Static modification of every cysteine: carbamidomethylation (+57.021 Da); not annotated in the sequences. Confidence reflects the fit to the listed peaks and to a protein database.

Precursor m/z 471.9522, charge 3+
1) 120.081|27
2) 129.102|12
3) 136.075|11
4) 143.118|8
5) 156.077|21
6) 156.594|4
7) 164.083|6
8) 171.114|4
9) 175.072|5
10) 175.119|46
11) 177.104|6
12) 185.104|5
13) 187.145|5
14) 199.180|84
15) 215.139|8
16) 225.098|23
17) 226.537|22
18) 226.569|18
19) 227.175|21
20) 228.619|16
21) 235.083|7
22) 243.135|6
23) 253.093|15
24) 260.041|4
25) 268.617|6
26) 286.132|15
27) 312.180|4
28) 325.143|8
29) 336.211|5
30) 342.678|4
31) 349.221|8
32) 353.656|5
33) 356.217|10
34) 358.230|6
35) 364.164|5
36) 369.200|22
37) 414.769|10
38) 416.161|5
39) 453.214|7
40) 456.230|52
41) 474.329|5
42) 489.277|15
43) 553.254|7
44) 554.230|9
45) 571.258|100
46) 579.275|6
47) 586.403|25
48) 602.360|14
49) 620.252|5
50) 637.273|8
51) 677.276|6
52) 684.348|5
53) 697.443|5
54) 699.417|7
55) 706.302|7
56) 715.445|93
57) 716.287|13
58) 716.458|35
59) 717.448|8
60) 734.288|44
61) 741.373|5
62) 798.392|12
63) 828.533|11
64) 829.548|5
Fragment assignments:
- 715.445: y6
- 175.119: y1
- 489.277: y4
- 602.360: y5
- 828.533: y7
- 414.769: y7^2
- 356.217: int. ELI
- 349.221: y6-H2O^2
- 699.417: b6
- 358.230: y6^2
- 697.443: y6-H2O
Shortlist:
- KAKEELIISNLR 90%
Modifications: none
Elemental formula: C62H112N18O19
Calculated monoisotopic mass: 1412.8351 Da
Precursor mass error: -0.2 ppm
Bonds covered: 5 of 11
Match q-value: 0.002
From protein: RNA polymerase sigma factor (rpoD, A0ABX5QTD6)
Neutral mass: 1412.835 Da
Order not shown by the fragments: K1-E5, S9-L11

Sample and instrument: Sampled organism(s): Fervidobacterium changbaicum. Experimental condition: strain: CBS-1; genome: CP026721. Proteins were digested with trypsin. The data come from Orbitrap Exploris 480.